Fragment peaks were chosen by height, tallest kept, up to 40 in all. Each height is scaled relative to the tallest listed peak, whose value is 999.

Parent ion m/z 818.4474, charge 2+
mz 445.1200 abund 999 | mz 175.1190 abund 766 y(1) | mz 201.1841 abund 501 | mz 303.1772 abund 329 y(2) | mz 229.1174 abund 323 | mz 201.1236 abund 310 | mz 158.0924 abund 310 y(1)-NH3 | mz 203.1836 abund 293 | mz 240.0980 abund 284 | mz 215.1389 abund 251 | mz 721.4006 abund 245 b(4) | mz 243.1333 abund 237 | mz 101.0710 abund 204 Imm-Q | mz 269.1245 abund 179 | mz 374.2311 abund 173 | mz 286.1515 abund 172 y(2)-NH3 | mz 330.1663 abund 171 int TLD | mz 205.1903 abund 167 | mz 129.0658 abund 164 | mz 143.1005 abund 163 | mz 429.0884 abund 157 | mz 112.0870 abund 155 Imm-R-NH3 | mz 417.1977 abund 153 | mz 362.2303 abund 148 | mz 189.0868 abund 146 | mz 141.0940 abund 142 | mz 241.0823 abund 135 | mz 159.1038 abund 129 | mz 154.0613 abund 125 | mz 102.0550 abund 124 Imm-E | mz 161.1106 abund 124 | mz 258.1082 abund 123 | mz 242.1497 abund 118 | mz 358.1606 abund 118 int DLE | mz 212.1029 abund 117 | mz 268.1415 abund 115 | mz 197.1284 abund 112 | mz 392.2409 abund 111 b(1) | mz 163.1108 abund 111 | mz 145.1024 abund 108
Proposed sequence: (+304.21)-STLDLEIQEQR
Confidence in the match: 80%
Runners-up: (+304.21)-STAELRLEEQR 10%
More than one peptide fits the precursor and some of the fragments.

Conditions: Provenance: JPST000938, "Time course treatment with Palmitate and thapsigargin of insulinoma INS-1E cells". Sample source (organism): Rattus rattus. Conditions of this sample: material: INS-1E insulinoma cells; strain: INS-1E. The proteins had been digested by trypsin. Mass spectrometer: LTQ Orbitrap Velos. Fragmentation method: HCD.